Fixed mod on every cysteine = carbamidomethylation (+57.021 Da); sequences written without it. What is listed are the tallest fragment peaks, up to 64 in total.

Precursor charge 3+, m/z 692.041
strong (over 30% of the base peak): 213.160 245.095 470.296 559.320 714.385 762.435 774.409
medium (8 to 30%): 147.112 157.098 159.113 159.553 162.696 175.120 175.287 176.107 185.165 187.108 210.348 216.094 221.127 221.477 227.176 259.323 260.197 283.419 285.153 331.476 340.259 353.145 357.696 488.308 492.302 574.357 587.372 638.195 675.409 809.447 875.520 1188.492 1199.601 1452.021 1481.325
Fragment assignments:
mz,ion
147.11,y1
260.20,y2
357.70,b6++
470.30,b4
574.36,y6
675.41,y7
714.39,b6
762.44,y8
875.52,y9
1199.60,b11
Top candidate: KVLEPM[+15.9949]PSTAEISTSGAVLK
Assignment confidence: 90%
Competing matches: none close
Mods: oxidation on M6
Elemental formula: C90H156N22O31S
Monoisotopic mass: 2073.1028 Da
Matched intensity: 36%
Protein match: Contactin-1 (CNTN1, Q12860)
Precursor neutral mass: 2073.101 Da
Order not shown by the fragments: K1-E4, P5-M6, P7-E11, S15-V18

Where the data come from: This sample is of Homo sapiens origin. The sample: material: cerebrospinal fluid. The peptides result from digestion with trypsin. The instrument was Q Exactive. Note that fragments of known charge are reported as if singly charged.